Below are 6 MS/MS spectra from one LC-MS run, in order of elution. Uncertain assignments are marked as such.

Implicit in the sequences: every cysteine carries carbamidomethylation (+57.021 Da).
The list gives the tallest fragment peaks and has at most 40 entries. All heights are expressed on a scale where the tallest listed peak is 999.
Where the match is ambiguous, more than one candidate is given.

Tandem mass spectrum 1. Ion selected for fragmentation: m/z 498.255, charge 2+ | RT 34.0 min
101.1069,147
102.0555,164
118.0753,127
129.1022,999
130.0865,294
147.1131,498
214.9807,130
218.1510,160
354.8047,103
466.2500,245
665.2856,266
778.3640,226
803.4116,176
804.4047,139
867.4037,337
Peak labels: 101.1069 [a1], 129.1022 [y1-H2O], 130.0865 [y1-NH3], 147.1131 [y1], 218.1510 [y2], 665.2856 [b6], 778.3640 [b7], 803.4116 [y8-CH4SO], 867.4037 [y8]
Interpretation: KSM[Oxidation]GMNLAK
P(correct): 0.55
Alternative assignments: KSMGM[Oxidation]NLAK (confidence 0.35)

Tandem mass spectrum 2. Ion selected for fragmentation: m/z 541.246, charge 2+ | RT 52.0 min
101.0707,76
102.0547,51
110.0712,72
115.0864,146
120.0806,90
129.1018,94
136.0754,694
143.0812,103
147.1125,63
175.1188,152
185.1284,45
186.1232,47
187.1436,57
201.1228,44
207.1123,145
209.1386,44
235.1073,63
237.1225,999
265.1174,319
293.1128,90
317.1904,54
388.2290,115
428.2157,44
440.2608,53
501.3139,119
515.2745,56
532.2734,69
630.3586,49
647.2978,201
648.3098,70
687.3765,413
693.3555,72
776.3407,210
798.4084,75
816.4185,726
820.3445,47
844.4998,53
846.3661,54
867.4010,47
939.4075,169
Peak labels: 102.0547 [immonium E], 115.0864 [a2], 136.0754 [immonium Y], 143.0812 [b2], 175.1188 [y1], 532.2734 [y4], 647.2978 [y5], 776.3407 [y6], 939.4075 [y7]
Interpretation: AAYEDELDR
P(correct): 0.90
Likely co-fragmented peptide: TYEGELAAAR (2+, m/z 540.77): 265.1174 [b2], 317.1904 [y3], 388.2290 [y4], 501.3139 [y5], 630.3586 [y6], 687.3765 [y7], 816.4185 [y8]

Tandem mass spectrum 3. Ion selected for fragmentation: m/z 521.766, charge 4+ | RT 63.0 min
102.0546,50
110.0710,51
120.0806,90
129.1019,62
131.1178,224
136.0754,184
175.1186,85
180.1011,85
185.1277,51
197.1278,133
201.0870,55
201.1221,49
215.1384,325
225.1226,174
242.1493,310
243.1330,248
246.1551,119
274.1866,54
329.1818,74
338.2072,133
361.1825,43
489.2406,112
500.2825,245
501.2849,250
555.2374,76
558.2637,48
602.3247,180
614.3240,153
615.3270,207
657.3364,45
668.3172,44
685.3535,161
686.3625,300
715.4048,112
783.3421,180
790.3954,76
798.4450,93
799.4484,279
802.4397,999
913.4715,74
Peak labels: 102.0546 [a1], 110.0710 [immonium H], 136.0754 [immonium Y], 175.1186 [y1], 215.1384 [a2], 225.1226 [b2-H2O], 243.1330 [b2], 274.1866 [y2], 790.3954 [y14^2+]
Interpretation: ELVYGEDHAERAEPLTVR
P(correct): 0.60
Alternative assignments: other (confidence 0.40)
Likely co-fragmented peptide: LQSLLQDAR (2+, m/z 522.30): 242.1493 [b2], 246.1551 [y2], 329.1818 [b3], 361.1825 [y3], 489.2406 [y4], 602.3247 [y5], 715.4048 [y6], 802.4397 [y7]

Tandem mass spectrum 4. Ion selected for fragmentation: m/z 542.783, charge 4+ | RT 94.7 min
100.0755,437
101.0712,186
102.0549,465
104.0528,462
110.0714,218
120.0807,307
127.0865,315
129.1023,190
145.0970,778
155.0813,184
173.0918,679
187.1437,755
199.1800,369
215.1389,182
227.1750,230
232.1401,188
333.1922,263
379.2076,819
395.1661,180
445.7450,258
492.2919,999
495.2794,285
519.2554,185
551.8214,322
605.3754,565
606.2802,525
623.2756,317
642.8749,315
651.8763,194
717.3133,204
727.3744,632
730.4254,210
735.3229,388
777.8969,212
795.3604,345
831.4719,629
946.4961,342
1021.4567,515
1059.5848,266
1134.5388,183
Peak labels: no ion series assigned
Interpretation: unknown
A peptide near this m/z would explain some peaks: ATGEAHLDPEILFGR (3+, m/z 542.61): 173.0918 [b2], 232.1401 [y2], 379.2076 [y3], 492.2919 [y4], 605.3754 [y5], 795.3604 [b8], 831.4719 [y7], 946.4961 [y8], 1021.4567 [b10], 1059.5848 [y9], 1134.5388 [b11]

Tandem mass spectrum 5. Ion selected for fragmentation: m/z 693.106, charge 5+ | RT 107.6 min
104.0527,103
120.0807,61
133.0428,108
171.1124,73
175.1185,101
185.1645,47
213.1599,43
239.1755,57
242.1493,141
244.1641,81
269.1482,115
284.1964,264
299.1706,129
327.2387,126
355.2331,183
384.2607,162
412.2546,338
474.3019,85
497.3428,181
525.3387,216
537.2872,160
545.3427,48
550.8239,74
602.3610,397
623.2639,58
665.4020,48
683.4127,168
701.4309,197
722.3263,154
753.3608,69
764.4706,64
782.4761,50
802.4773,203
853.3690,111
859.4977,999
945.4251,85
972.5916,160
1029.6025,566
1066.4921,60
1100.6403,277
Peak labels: no ion series assigned
Interpretation: unknown
A peptide near this m/z would explain some peaks: IGIAGLGTVGASLVR (2+, m/z 692.42): 171.1124 [b2], 175.1185 [y1], 284.1964 [b3], 355.2331 [b4], 412.2546 [b5], 474.3019 [y4], 525.3387 [b6], 545.3427 [y5], 602.3610 [y6], 683.4127 [b8], 701.4309 [y7], 782.4761 [b9], 802.4773 [y8], 859.4977 [y9], 1029.6025 [y11], 1100.6403 [y12]

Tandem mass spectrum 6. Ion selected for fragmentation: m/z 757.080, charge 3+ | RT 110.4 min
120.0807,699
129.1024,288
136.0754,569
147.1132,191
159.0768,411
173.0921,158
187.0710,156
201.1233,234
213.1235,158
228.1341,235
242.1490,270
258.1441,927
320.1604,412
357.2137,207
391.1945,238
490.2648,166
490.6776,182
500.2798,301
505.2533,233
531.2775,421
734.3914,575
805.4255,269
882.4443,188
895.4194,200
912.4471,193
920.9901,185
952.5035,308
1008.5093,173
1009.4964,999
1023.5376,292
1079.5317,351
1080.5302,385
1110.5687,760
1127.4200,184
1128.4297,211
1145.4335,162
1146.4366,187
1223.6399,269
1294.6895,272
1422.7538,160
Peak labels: no ion series assigned
Interpretation: none found
A peptide near this m/z would explain some peaks: TGVVAGVYVQAISAFAPHPNAAK (3+, m/z 756.75): 147.1132 [y1], 159.0768 [b2], 258.1441 [b3], 357.2137 [b4], 500.2798 [y5], 734.3914 [y7], 952.5035 [y9], 1023.5376 [y10], 1110.5687 [y11], 1294.6895 [y13], 1422.7538 [y14]

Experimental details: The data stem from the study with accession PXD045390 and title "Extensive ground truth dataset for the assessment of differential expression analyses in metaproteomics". The proteins were cleaved with trypsin. The instrument was Orbitrap Exploris 480, and the fragmentation method was HCD.